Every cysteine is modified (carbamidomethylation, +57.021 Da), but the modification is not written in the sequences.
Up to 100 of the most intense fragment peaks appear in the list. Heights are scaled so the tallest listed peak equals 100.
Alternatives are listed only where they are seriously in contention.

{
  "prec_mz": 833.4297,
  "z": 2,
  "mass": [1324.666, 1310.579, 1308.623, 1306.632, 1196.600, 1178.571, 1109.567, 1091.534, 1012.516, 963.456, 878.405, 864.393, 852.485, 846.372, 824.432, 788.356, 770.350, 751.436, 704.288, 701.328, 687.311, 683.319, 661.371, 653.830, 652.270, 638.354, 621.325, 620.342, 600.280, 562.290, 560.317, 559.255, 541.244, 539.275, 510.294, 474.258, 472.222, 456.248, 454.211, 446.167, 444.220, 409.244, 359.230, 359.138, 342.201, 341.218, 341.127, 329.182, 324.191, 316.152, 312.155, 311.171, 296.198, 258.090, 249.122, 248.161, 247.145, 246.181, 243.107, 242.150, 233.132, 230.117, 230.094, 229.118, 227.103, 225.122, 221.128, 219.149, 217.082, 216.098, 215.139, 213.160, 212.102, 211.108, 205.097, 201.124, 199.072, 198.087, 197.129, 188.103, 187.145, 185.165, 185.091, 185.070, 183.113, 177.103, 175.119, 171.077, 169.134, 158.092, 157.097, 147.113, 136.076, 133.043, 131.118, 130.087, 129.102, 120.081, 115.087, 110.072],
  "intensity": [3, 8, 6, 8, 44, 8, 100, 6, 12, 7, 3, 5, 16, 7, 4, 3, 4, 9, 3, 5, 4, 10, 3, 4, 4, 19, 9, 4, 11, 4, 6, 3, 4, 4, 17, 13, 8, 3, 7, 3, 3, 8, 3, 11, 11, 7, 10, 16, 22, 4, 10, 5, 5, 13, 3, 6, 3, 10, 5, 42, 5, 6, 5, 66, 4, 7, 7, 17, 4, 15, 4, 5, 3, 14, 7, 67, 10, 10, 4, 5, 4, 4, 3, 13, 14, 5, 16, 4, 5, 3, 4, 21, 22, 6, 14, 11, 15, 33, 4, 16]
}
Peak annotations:
y1 147.113
y2 246.181
y3 409.244
y4 510.294
y5 638.354
y6 751.436
y7 852.485
y8 1012.516
y9 1109.567
y10 1196.600
y11 1324.666
b2 229.118
b3 342.201
y1-H2O 129.102
y1-NH3 130.087
y5-H2O 620.342
y5-NH3 621.325
y11-H2O++ 653.830
b2-H2O 211.108
b3-H2O 324.191
a2 201.124
prec-H2O++ 824.432
int(SP-CO) 157.097
int(SP) 185.091
int(VL-CO) 185.165
int(TI-CO) 187.145
int(QS-CO) 188.103
int(TI-H2O) 197.129
int(QS-H2O) 198.087
int(VL) 213.160
int(TI) 215.139
int(QS) 216.098
int(PC-CO) 230.094
int(LQ) 242.150
int(PC) 258.090
int(LQS-H2O) 311.171
int(LQS) 329.182
int(PCT-H2O) 341.127
int(VLQ) 341.218
int(PCT) 359.138
int(PCTI) 472.222
int(PCTIQ) 600.280
int(PCTIQT) 701.328
C(cam) immonium 133.043
Y immonium 136.076
Candidate: EVLQSPCTIQTYVK
P(correct): 0.99
Mods: only the fixed ones
Elemental formula: C73H120N18O24S
Matched intensity: 65%
Cleavages seen: 12 of 13
Order taken from the database: E1-V2

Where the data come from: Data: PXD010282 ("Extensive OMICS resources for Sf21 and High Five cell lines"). Species listed for the study: Spodoptera frugiperda and Trichoplusia ni. Conditions of this sample: strain: Sf21; material: cells; extract: tryptic peptides, high pH reversed-phase prefractionated; method: MaxQuant Andromeda peak list, HCD FTMS. The proteins underwent trypsin digestion. Note that fragments of known charge are reported as if singly charged.